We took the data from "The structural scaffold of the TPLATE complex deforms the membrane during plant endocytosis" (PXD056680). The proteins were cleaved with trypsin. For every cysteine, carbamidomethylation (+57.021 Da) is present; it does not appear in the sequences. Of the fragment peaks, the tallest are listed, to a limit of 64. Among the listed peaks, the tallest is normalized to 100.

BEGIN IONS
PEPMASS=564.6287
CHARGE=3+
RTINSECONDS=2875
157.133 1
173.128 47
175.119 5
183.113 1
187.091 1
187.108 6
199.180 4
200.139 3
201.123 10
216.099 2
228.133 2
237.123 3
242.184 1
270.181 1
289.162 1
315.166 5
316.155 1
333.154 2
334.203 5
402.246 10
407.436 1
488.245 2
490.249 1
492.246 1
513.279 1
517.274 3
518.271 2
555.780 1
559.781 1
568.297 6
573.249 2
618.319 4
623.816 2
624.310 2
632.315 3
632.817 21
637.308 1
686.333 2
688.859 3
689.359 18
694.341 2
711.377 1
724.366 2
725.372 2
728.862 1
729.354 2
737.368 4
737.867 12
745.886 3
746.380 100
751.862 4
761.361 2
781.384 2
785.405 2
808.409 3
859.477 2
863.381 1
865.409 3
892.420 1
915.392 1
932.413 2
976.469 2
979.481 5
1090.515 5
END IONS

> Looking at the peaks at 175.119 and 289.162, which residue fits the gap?
Taking the difference yields 114.043, in agreement with asparagine (N), residue mass 114.043.

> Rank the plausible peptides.
  SLNIERPTYTN[+0.9840]LNR (confidence 0.98)

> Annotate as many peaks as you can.
175.119: y1+
289.162: y2+
402.246: y3+
517.274: y4+
618.319: y5+
781.384: y6+
979.481: y8+
490.249: y8++
568.297: y9++
632.817: y10++
689.359: y11++
746.380: y12++
201.123: b2+
315.166: b3+
865.409: y7-NH3+
559.781: y9-NH3++
623.816: y10-H2O++
737.368: y12-H2O++
737.867: y12-NH3++
183.113: b2-H2O+
637.308: b11-NH3++
173.128: a2+
200.139: internal LN-CO
228.133: internal LN
513.279: internal NIER
518.271: internal RPTY

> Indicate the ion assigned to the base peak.
At m/z 746.380: y12++, corresponding to the last 12 residues (NIERPTYTNLNR), charge 2+.

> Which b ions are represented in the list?
b2 and b3.

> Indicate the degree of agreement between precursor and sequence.
Calculated m/z 564.6286 implies an error of +0.2 ppm.